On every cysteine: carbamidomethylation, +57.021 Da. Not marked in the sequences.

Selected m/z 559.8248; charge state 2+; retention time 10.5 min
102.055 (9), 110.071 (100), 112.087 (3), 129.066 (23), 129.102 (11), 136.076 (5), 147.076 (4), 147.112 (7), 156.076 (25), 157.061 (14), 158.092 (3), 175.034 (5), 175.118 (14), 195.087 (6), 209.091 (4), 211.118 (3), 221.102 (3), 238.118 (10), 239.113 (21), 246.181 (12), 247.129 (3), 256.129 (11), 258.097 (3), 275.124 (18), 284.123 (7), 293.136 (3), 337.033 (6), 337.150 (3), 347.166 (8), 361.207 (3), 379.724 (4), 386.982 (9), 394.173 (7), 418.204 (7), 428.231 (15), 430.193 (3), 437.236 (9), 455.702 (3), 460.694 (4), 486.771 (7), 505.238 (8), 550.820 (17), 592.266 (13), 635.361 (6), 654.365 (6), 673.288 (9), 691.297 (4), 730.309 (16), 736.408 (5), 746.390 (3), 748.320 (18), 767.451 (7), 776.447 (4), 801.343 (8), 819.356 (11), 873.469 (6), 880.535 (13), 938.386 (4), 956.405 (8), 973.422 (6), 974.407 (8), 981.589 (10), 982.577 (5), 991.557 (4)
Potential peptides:
  HTIIHRDVK (prob. 99%)
PTMs: none | Share of listed intensity explained: 42% | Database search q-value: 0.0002 | Observed mass: 1117.635 Da | Order taken from the database: H5-R6
Assignments:
* 110.071 = immonium H
* 112.087 = immonium R-NH3
* 129.102 = y1-H2O
* 147.112 = y1
* 211.118 = a2
* 221.102 = b2-H2O
* 239.113 = b2
* 246.181 = y2
* 361.207 = y3
* 379.724 = b6²⁺
* 428.231 = b7-H2O²⁺
* 437.236 = b7²⁺
* 486.771 = b8²⁺
* 550.820 = precursor-H2O²⁺
* 654.365 = y5
* 767.451 = y6
* 873.469 = b7
* 880.535 = y7
* 981.589 = y8

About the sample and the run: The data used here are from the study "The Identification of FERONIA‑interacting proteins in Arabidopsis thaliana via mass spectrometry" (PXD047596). Source species: Arabidopsis thaliana. The study aims to identify proteins that interact with the receptor-like kinase FERONIA in Arabidopsis thaliana. Proteins were immunoprecipitated from FER-GFP transgenic plants and compared with a GFP control pull-down by mass spectrometry. Protease: trypsin. Acquisition: HCD on Q Exactive HF-X.